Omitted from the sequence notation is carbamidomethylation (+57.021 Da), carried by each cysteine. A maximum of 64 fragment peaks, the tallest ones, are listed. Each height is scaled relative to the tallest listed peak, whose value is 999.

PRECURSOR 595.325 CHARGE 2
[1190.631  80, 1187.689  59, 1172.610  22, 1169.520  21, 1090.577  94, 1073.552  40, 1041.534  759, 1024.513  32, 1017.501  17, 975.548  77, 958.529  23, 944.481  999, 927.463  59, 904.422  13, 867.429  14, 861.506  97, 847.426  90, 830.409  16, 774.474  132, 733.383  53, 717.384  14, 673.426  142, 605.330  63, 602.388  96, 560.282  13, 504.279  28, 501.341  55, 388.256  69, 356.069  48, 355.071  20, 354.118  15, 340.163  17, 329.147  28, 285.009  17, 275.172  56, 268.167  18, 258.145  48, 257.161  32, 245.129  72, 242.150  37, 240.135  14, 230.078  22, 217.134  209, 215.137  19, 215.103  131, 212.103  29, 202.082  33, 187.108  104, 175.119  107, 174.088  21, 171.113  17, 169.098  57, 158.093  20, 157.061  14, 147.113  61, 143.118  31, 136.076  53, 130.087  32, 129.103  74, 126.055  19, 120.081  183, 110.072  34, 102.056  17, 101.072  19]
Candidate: VDNSTATLLQK (confidence 0.99)
Molecular formula: C50H88N14O19; Theoretical neutral mass: 1188.6350 Da; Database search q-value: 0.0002; From protein: 60S acidic ribosomal protein P0 (Tb11.46.0001, Q386V3); Species: Trypanosoma brucei
Peak labels:
673.43: y6+
774.47: y7+
215.10: b2+
187.11: a2+
861.51: y8+
602.39: y5+
1090.58: y10+
975.55: y9+
129.10: y1-H2O+
388.26: y3+
147.11: y1+
275.17: y2+
501.34: y4+
258.15: y2-NH3+
1073.55: y10-NH3+
130.09: y1-NH3+
257.16: y2-H2O+
329.15: b3+
958.53: y9-NH3+
101.07: imm(Q)

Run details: Species sampled: Trypanosoma brucei. Sample details: material: cells; time: bloodstream form. The peptides come from proteins digested with trypsin. MS/MS acquired on Q Exactive. Fragment peaks have been charge-reduced to 1+ wherever their charge could be determined.